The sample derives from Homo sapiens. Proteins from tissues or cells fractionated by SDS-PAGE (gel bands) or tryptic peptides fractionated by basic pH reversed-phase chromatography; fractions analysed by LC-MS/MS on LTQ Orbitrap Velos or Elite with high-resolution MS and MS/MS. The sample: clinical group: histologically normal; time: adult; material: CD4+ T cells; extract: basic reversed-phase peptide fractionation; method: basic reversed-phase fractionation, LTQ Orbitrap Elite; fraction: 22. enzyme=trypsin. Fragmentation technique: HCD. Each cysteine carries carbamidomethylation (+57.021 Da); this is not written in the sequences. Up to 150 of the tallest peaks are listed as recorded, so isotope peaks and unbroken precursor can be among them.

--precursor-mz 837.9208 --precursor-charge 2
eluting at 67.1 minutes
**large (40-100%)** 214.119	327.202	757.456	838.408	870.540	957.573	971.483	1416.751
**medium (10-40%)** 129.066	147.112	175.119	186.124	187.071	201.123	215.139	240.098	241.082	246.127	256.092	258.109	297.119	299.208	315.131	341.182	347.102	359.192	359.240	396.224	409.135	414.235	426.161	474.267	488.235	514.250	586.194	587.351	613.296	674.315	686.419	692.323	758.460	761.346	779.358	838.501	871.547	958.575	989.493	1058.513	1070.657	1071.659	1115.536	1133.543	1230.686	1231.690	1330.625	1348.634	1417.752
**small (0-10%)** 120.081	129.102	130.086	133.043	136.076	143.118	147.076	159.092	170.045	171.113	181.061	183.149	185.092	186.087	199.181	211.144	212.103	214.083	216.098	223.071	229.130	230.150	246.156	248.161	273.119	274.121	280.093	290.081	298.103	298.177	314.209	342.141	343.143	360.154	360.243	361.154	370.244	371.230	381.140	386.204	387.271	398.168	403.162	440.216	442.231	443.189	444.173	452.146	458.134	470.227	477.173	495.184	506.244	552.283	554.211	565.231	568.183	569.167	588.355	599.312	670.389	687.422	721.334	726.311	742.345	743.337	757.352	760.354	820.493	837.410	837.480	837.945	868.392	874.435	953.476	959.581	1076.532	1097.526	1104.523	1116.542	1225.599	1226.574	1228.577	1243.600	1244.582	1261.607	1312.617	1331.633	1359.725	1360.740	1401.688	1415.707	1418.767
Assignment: EQGECLSLAVLDLAR picked at isotope +1
Estimated confidence: 90%
PTMs: only the fixed ones | Explained intensity: 48% | Bond coverage: 13 of 14 | Taxon: Homo sapiens | Measured neutral mass: 1673.827 Da (M+1 peak)
Fragment matches:
133.043 → imm C(cam)
143.118 → int. AV-CO
171.113 → int. AV
175.119 → y1
186.087 → int. QG
187.071 → int. GE
201.123 → int. LS
229.130 → y2-NH3
240.098 → b2-H2O
241.082 → b2-NH3
246.127 → int. CL-CO
246.156 → y2
258.109 → b2
274.121 → int. CL
290.081 → int. EC
297.119 → b3-H2O
298.103 → b3-NH3
314.209 → int. LSL
315.131 → b3
343.143 → int. CLS-H2O
347.102 → int. GEC
359.240 → y3
360.243 → y3 13C
361.154 → int. CLS
371.230 → int. SLAV
403.162 → int. ECL
426.161 → b4-H2O
444.173 → b4
474.267 → y4
586.194 → b5-H2O
587.351 → y5
588.355 → y5 13C
686.419 → y6
687.422 → y6 13C
757.456 → y7
758.460 → y7 13C
870.540 → y8
871.547 → y8 13C
957.573 → y9
958.575 → y9 13C
959.581 → y9 13C2
1070.657 → y10
1071.659 → y10 13C
1230.686 → y11
1231.690 → y11 13C
1359.725 → y12
1360.740 → y12 13C
1416.751 → y13
1417.752 → y13 13C
1418.767 → y13 13C2